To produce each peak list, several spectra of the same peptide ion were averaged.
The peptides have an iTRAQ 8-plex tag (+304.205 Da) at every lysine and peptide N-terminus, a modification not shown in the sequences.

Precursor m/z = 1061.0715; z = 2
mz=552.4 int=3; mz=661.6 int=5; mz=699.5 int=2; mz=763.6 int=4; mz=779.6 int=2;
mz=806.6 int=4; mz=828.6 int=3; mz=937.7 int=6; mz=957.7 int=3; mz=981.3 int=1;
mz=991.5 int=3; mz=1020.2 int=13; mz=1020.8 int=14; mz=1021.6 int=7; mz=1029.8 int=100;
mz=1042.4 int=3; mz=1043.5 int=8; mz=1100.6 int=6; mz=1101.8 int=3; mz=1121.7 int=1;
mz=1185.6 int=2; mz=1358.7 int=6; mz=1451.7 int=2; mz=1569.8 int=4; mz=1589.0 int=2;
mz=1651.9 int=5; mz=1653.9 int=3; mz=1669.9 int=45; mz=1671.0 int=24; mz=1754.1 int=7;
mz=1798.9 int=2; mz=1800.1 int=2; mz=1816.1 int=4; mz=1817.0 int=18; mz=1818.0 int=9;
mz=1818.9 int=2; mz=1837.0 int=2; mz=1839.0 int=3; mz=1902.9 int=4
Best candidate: M(ox)PTLEEYGTNLTK
Match probability: 99%
Other candidates: none in contention
PTMs: oxidation on M1
Elemental formula: C79[13C]14H153N21[15N]2O30S
Monoisotopic mass: 2120.1285 Da
Cleavages seen: 6 of 12
Assigned peaks: 552.4: y2 | 763.6: b4 | 779.6: y4 | 937.7: y6 | 1100.6: y7 | 1101.8: y7 M+1 | 1358.7: y9 | 1569.8: b11 | 1651.9: y12-H2O | 1653.9: b12-NH3 | 1669.9: y12 | 1671.0: y12 M+1

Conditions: In terms of species, the sample is from Arabidopsis thaliana. Peptide fragmentation: CID. Fragment masses are of low resolution, good to about 0.5 m/z.